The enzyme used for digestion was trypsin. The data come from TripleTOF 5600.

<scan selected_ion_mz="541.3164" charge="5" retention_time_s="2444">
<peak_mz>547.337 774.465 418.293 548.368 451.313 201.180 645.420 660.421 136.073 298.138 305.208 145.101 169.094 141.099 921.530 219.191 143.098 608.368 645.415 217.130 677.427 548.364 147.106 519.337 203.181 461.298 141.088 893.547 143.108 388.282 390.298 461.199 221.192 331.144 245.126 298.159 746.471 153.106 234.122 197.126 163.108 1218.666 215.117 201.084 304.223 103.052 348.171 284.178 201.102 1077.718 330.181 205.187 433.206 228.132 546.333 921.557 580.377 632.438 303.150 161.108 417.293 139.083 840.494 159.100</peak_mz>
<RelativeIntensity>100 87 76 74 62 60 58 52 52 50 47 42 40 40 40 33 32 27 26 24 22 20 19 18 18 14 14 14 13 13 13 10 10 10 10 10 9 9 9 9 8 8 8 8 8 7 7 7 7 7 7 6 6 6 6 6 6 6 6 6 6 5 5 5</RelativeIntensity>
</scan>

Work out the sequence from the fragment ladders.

The neutral mass calculated from the precursor m/z 541.3164 and charge 5+ is 2701.546 Da.

y series read C-terminus first; origin at water plus a proton (19.018):
y1 451.313: +432.295 = K(+304.21)
y2 548.368: +97.055 = P
y3 645.420: +97.052 = P
y4 1077.718: +432.298 = K(+304.21)
Beyond the last y ion, up to the whole peptide (MH+): 1624.83 = a stretch of undetermined residues

b ladder as read from the N-terminus, with a proton (1.007) as the base:
b1 418.293: +417.286 = L/I with the terminal +304.21
b2 547.337: +129.044 = E
b3 660.421: +113.084 = L/I
b4 774.465: +114.044 = N
b5 921.530: +147.065 = F
b? 1218.666: +297.136 = a stretch of undetermined residues

Given the precursor mass, the b ion at 1218.666 and the y ion at 1077.718 break bonds that are 407.18 apart: a stretch of undetermined residues

That gives [iTRAQ8plex]-LELNF[297.136 Da][407.18 Da]K[iTRAQ8plex]PPK[iTRAQ8plex]; these steps do not settle the rest. Any L could be I.

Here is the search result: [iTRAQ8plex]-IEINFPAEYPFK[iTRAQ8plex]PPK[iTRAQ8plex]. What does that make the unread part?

297.136: PAE, 297.132 by calculation
407.18: YPF, 407.185 by calculation
Its calculated mass is 2701.561 Da, and the precursor gives 2701.546.

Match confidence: near certain, 99%
Peaks accounted for: 136.073 -> imm Y, 201.084 -> internal-AE, 217.130 -> internal-FP-CO, 228.132 -> internal-IN, 245.126 -> internal-FP, 298.138 -> internal-PAE, 390.298 -> a1, 418.293 -> b1, 451.313 -> y1, 461.199 -> internal-PAEY, 519.337 -> a2, 547.337 -> b2, 548.368 -> y2, 580.377 -> internal-FK[iTRAQ8plex], 645.420 -> y3, 660.421 -> b3, 677.427 -> internal-PFK[iTRAQ8plex], 746.471 -> a4, 774.465 -> b4, 921.530 -> b5, 1077.718 -> y4, 1218.666 -> b8